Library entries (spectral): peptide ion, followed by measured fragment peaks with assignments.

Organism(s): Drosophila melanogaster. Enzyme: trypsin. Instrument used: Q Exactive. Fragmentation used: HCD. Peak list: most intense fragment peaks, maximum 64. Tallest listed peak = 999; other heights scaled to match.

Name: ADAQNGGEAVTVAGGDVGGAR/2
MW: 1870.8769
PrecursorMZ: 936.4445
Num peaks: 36
101.07 204 immonium Q
110.07 167
129.10 381
173.46 144
175.12 457 y(1)
183.15 258
187.07 264 b(2)
195.31 158
200.10 259 internal AQ
232.14 155
258.11 177
258.15 172
303.75 353
323.14 418
327.13 181
339.20 359
356.19 177
374.24 263
408.23 454
436.22 478
459.27 999 y(5)
467.23 184
472.34 165
485.27 221
564.28 231
623.35 283
688.33 351 y(8)
759.38 690 y(9)
762.13 176
821.50 216
858.45 403 y(10)
959.49 871 y(11)
1058.56 430 y(12)
1129.59 526 y(13)
1372.69 323 y(16)
1564.70 153
P(correct): 99%

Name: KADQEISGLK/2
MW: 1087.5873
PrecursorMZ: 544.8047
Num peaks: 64
101.07 80 immonium Q
101.11 81 a(1)
102.06 93 immonium E
110.07 228
112.08 114
120.08 90
129.07 60
129.09 68
129.10 944 y(1)-H2O
130.09 999 y(1)-NH3
141.07 44
147.11 490 y(1)
155.12 101
157.10 273
159.08 60
171.11 60
175.11 308
175.12 69
183.11 111 b(2)-NH3
185.09 52
187.14 54
197.13 47
200.14 57 b(2)
201.12 73
203.10 90
209.14 77
215.14 128
225.10 66
229.12 44
230.15 54
237.13 89
244.09 92
246.18 57
248.16 184
258.11 73
258.14 48
260.20 138 y(2)
268.16 77
286.18 94
304.14 70
315.13 51 internal ADQ
317.22 109 y(3)
322.15 165
351.70 84
352.16 77
373.14 144 internal DQE
395.22 47
404.25 191 y(4)
421.22 120
443.74 67
444.17 101 internal ADQE
466.27 158
492.26 107
517.33 64 y(5)
542.27 58
555.25 50 b(5)-NH3
565.34 122
702.39 59
757.42 52 y(7)-NH3
789.43 71
886.48 91
889.47 79 y(8)
890.46 44
960.51 103 y(9)
P(correct): 90%

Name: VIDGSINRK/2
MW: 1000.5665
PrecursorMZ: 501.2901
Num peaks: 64
102.06 84
112.09 58 immonium R-NH3
115.09 54
129.07 57
129.10 470 y(1)-H2O
130.09 239 y(1)-NH3
136.08 192
143.12 59
147.08 86
147.11 380 y(1)
157.06 52
158.09 101
171.11 146
171.15 93
173.13 90
175.12 402
183.11 90
183.15 90
185.16 999 a(2)
196.14 149
197.13 83
199.11 124
201.12 83
204.13 57
211.14 66
213.16 125 b(2)
214.16 227
224.14 150
229.12 68
242.15 165
248.16 47
254.15 60
260.09 81 internal DGS
260.20 192
274.19 705
299.14 111
303.77 49
312.19 62
321.16 66
337.22 58
355.16 49
376.18 72
395.21 48 y(7)²⁺
400.23 86 y(3)-NH3
402.24 48
417.26 101 y(3)
447.22 56
483.33 111
484.31 156
528.29 56
530.34 74 y(4)
546.30 378
617.37 86 y(5)
643.32 86
657.37 119 y(6)-NH3
661.33 450
674.39 657 y(6)
700.40 78
771.41 67 y(7)-H2O
772.40 146 y(7)-NH3
773.40 48
774.41 66
789.42 823 y(7)
902.50 104 y(8)
P(correct): 99%